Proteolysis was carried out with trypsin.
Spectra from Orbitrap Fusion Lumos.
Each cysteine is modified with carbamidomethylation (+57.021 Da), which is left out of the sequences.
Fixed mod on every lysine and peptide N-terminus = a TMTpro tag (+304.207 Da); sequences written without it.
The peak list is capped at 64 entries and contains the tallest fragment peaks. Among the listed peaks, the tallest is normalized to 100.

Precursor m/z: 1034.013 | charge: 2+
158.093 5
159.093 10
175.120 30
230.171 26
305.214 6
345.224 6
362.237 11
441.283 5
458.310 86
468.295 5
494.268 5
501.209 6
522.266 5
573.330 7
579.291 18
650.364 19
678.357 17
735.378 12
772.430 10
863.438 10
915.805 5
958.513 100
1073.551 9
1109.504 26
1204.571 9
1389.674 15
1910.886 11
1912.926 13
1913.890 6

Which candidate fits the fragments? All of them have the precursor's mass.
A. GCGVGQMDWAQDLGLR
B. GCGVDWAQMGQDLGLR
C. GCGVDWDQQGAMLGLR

Best fit: A
Matched b and y ions per candidate: 16 for A, 9 for B and 8 for C.

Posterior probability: 99%
Matched peaks: y1 = 175.12, y3 = 345.22, y4 = 458.31, y5 = 573.33, y7 = 772.43, y8 = 958.51, y9 = 1073.55, y10 = 1204.57, y12 = 1389.67, b1 = 362.24, b2 = 522.27, b3 = 579.29, b4 = 678.36, b5 = 735.38, b6 = 863.44, b8 = 1109.50, y1-NH3 = 158.09, y4-NH3 = 441.28, a2 = 494.27, a4 = 650.36, internal DWAQ = 501.21, immonium W = 159.09, cleaved tag = 305.21